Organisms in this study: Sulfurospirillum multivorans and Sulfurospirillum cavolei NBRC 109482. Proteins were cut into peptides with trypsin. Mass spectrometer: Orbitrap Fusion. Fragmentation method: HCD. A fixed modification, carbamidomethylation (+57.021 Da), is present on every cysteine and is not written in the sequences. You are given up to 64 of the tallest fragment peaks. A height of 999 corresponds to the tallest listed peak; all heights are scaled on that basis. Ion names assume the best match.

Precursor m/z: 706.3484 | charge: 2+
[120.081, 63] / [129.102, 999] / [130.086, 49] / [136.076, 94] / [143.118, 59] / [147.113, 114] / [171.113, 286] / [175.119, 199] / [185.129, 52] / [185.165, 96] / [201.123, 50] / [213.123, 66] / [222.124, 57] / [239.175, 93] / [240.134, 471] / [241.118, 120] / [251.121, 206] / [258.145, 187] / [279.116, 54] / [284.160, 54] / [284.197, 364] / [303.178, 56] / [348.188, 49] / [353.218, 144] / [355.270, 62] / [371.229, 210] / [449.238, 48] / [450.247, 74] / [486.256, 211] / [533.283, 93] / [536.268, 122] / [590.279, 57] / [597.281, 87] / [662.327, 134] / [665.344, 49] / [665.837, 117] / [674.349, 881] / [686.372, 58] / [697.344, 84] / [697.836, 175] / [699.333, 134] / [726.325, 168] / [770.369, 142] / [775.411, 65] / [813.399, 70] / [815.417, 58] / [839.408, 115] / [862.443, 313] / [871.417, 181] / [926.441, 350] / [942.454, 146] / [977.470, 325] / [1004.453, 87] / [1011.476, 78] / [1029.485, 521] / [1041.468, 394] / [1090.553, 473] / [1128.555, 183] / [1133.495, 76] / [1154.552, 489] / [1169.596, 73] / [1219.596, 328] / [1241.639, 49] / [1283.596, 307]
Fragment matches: 120.081 is imm. F | 175.119 is y1 | 240.134 is b2-H2O | 241.118 is b2-NH3 | 258.145 is b2 | 303.178 is y2 | 353.218 is b3-H2O | 371.229 is b3 | 450.247 is y3 | 486.256 is b4 | 533.283 is y4-CH4SO | 597.281 is y4 | 662.327 is y5-CH4SO | 674.349 is precursor-CH4SO++ | 686.372 is b6 | 697.344 is precursor-H2O++ | 697.836 is precursor-NH3++ | 726.325 is y5 | 775.411 is y6-CH4SO | 815.417 is b7 | 839.408 is y6 | 862.443 is y7-CH4SO | 926.441 is y7 | 977.470 is y8-CH4SO | 1041.468 is y8 | 1090.553 is y9-CH4SO | 1154.552 is y9 | 1219.596 is y10-CH4SO | 1283.596 is y10
Hits:
- KEIDSLEM[Oxidation]FQR [0.99]
Modifications: oxidation on M8
Calculated monoisotopic mass: 1410.6813 Da
Precursor mass error: +0.7 ppm
Intensity explained: 57%
Cleavages seen: 10 of 10
Protein: Nucleotidyl-binding protein (SMUL_1968, A0AA86DYG0)
Protein's organism: Sulfurospirillum multivorans
Stretches of unproven order: none